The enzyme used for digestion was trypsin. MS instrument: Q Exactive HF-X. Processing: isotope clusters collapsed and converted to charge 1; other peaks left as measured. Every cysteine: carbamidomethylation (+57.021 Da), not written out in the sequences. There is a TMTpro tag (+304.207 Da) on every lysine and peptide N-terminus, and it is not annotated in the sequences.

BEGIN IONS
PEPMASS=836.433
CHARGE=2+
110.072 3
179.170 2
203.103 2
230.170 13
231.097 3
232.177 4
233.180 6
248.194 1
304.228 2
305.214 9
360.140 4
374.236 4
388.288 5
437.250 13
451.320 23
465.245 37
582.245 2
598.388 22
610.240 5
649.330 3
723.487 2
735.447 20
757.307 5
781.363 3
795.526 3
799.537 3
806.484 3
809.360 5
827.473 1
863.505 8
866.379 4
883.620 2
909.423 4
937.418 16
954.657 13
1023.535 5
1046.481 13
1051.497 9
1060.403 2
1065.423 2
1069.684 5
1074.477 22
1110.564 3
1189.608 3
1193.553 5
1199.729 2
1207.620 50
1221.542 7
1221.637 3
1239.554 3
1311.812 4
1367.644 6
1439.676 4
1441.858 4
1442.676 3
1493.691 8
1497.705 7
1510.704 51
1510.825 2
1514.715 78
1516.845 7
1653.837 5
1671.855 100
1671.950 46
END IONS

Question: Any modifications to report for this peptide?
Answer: Negative.

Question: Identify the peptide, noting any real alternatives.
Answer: {"CPSCGAHFK": "99%"}

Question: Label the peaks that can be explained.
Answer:
* 451.320 = y1
* 598.388 = y2
* 735.447 = y3
* 806.484 = y4
* 863.505 = y5
* 1023.535 = y6
* 1110.564 = y7
* 1207.620 = y8
* 465.245 = b1
* 649.330 = b3
* 809.360 = b4
* 866.379 = b5
* 937.418 = b6
* 1074.477 = b7
* 1221.542 = b8
* 1189.608 = y8-H2O
* 437.250 = a1
* 781.363 = a4
* 909.423 = a6
* 1046.481 = a7
* 1193.553 = a8
* 1671.855 = prec
* 610.240 = PSCGAH internal
* 110.072 = immonium H
* 305.214 = intact tag